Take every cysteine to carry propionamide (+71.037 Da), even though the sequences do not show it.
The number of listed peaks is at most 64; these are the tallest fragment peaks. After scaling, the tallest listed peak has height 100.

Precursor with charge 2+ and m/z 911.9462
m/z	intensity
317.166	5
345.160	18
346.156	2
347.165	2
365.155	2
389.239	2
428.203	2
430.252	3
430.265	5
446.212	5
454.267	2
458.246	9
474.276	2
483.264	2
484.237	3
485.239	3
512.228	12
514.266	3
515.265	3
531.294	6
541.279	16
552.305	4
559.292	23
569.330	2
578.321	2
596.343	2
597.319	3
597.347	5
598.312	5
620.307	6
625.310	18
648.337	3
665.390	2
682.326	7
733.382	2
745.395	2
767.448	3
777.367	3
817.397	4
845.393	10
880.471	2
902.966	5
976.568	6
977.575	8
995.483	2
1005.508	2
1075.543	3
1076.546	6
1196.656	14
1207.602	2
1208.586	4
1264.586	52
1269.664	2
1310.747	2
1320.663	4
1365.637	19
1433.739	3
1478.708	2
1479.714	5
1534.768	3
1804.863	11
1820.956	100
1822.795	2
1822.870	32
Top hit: CGILTPGDDFLCLEGK
Reliability: 90%
Modifications: only the fixed ones
Matched intensity: 39%
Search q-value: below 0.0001
Source protein: Plasma membrane calcium-transporting ATPase 4 (ATP2B4, P23634)
Observed mass: 1821.878 Da
Residues whose order the peaks leave open: C1-I3, P6-D8, C12-K16
Assigned peaks: 1264.586 [y11], 1822.870 [parent], 559.292 [b5], 1365.637 [y12], 345.160 [b3], 541.279 [b5-18], 458.246 [b4], 531.294 [a5], 620.307 [y5], 317.166 [a3], 430.252 [a4], 1478.708 [y13], 880.471 [y7], 733.382 [y6], 995.483 [y8]

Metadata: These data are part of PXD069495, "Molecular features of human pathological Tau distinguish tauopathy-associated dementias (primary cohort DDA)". Sample organism: Homo sapiens. Experimental condition: material: cerebral cortex; clinical group: chronic traumatic encephalopathy; extract: sarkosyl-insoluble fraction. The digesting enzyme was trypsin. Acquisition was done on timsTOF Pro.